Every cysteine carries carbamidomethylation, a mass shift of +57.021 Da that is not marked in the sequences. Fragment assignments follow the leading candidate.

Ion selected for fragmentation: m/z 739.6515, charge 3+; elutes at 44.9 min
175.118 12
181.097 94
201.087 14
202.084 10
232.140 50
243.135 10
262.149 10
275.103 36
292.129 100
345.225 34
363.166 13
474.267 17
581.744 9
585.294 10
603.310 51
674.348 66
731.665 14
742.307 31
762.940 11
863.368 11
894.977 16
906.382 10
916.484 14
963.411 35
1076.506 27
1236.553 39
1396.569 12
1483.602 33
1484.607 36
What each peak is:
| m/z | ion |
|---|---|
| 292.129 | b2 |
| 674.348 | y6 |
| 603.310 | y5 |
| 232.140 | y2 |
| 1236.553 | y9 |
| 1484.607 | y11 isotope |
| 275.103 | b2-NH3 |
| 963.411 | y15^2+ |
| 345.225 | y3 |
| 1483.602 | y11 |
| 742.307 | y11^2+ |
| 1076.506 | y8 |
| 474.267 | y4 |
| 916.484 | y7 |
| 201.087 | int AE |
| 363.166 | b3 |
| 175.118 | y1 |
| 1396.569 | y10 |
| 863.368 | y13^2+ |
| 243.135 | int EL |
| 585.294 | y5-H2O |
Peptide candidates:
1) YQAELESCCCK[+114.0429]AEELGR 99%
PTMs: a diglycine remnant of ubiquitin on K11; Monoisotopic mass: 2215.9296 Da; Intensity explained: 79%; Backbone bonds with an ion: 14 of 16; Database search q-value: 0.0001; Protein match: Mitochondrial potassium channel ATP-binding subunit (Abcb8, Q9CXJ4); Organism: Mus musculus; Neutral mass: 2215.933 Da

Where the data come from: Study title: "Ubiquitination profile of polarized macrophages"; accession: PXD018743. This one is from Mus musculus. Sample conditions: material: macrophages; treatment: interleukin-4; extract: K-ε-GG ubiquitin remnant peptide enrichment. Digested with trypsin. Instrument = Q Exactive; fragmentation = HCD.